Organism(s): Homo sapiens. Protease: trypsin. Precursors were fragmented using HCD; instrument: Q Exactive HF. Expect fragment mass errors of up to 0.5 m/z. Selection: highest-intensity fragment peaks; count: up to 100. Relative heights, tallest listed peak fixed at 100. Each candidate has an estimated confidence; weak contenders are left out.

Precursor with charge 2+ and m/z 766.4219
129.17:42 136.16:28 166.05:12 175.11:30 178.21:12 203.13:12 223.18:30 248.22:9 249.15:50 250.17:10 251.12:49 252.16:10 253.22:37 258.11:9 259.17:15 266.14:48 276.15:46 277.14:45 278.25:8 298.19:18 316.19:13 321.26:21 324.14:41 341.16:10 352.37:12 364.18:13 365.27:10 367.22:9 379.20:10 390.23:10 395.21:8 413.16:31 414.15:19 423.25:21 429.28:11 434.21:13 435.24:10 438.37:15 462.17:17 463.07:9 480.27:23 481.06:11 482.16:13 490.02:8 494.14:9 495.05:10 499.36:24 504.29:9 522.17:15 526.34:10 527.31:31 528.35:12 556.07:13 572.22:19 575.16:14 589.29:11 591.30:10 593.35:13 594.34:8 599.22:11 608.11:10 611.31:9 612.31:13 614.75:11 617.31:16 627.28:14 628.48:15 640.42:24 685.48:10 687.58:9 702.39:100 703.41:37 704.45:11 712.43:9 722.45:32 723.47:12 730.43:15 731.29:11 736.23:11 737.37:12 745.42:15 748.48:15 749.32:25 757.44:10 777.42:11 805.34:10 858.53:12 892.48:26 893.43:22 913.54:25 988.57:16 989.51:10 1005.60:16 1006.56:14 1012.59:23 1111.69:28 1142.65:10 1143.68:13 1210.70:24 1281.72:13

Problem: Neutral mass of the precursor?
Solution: The m/z less the proton mass (1.00728), all multiplied by 2, is 1530.829 Da.

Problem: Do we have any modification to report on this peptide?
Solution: None.

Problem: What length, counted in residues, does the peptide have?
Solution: 12 amino acid residues.

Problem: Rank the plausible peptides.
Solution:
1. LYLHLHQTLHKE | 0.99

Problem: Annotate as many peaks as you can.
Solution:
- Y immonium, 136.16
- a2, 249.15
- y2-H2O, 258.11
- b2-H2O or y2-NH3, 259.17
- y2, 276.15
- b3, 390.23
- y3-H2O, 395.21
- y3, 413.16
- a4, 499.36
- y4, 526.34
- b4, 527.31
- b4 13C, 528.35
- a5, 612.31
- y5, 627.28
- y10^2+, 628.48
- b5, 640.42
- y6-H2O, 737.37
- precursor-H2O^2+, 757.44
- b6, 777.42
- y7, 892.48
- b8-H2O or y8-NH3, 988.57
- y8, 1005.60
- y9, 1142.65

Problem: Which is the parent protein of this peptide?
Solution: Axin interactor, dorsalization-associated protein (AIDA, Q96BJ3), residues 295 to 306.

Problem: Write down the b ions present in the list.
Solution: b3, b4, b5 and b6.

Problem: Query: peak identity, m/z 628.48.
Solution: The signal at m/z 628.48 corresponds to y10^2+, namely the last 10 residues (LHLHQTLHKE), charge 2+.

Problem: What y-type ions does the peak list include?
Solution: y2, y3, y4, y5, y7, y8, y9 and y10.